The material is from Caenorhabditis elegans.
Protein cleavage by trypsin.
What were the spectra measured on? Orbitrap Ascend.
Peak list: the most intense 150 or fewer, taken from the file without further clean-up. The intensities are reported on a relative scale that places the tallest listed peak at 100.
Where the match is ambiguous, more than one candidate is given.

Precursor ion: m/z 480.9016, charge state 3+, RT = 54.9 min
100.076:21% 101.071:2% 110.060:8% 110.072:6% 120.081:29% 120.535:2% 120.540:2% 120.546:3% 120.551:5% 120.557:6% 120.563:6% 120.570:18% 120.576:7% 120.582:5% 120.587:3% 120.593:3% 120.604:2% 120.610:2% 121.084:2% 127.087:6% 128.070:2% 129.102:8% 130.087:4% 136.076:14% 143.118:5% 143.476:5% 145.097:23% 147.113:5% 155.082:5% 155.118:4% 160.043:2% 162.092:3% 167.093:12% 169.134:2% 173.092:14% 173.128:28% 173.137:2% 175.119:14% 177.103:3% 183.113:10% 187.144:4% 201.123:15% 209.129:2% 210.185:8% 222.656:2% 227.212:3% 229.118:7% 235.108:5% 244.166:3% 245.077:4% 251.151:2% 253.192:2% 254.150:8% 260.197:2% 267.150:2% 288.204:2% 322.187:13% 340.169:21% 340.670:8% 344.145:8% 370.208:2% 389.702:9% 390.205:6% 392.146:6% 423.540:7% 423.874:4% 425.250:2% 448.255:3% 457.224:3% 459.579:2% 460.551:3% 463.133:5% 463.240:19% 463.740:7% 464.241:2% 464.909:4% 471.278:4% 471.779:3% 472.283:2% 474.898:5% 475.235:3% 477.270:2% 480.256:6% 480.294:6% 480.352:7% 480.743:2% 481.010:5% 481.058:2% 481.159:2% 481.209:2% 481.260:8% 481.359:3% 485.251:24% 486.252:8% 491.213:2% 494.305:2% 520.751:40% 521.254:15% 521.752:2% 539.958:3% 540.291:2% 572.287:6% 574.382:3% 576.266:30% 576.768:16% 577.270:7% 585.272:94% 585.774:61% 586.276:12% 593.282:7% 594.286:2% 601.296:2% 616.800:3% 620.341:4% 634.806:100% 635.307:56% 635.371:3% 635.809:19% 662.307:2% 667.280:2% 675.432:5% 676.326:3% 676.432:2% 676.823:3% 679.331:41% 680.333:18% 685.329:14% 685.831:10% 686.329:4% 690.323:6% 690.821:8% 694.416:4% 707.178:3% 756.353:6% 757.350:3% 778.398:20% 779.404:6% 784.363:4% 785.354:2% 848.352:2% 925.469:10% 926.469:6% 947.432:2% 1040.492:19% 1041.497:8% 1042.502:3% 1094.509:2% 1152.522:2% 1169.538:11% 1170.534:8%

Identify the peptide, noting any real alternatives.
1. ATVEDFVH[+57.0215]YFR - highly likely, 90%

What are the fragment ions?
175.119 → y1
322.187 → y2
485.251 → y3
679.331 → y4
340.169 → y4^2
778.398 → y5
389.702 → y5^2
925.469 → y6
463.240 → y6^2
1040.492 → y7
520.751 → y7^2
1169.538 → y8
585.272 → y8^2
634.806 → y9^2
423.540 → y9^3
685.329 → y10^2
457.224 → y10^3
173.092 → b2
662.307 → y4-17
576.266 → y8-18^2
676.326 → y10-18^2
155.082 → b2-18
254.150 → b3-18
145.097 → a2
244.166 → a3
474.898 → precursor-18^3
173.128 → int(TV-28)
183.113 → int(TV-18)
201.123 → int(TV)
229.118 → int(VE)
245.077 → int(ED)
344.145 → int(VED)
392.146 → int(EDF)
491.213 → int(VEDF)
110.072 → imm H
120.081 → imm F
136.076 → imm Y
340.670 → y4^2+i
390.205 → y5^2+i
423.874 → y9^3+i
463.740 → y6^2+i
464.241 → y6^2+2i
475.235 → precursor-18^3+i
486.252 → y3+i
521.254 → y7^2+i
521.752 → y7^2+2i
576.768 → y8-18^2+i
577.270 → y8-18^2+2i
585.774 → y8^2+i
586.276 → y8^2+2i
635.307 → y9^2+i
635.809 → y9^2+2i
676.823 → y10-18^2+i
680.333 → y4+i
685.831 → y10^2+i
686.329 → y10^2+2i
779.404 → y5+i
926.469 → y6+i
1041.497 → y7+i
1042.502 → y7+2i
1170.534 → y8+i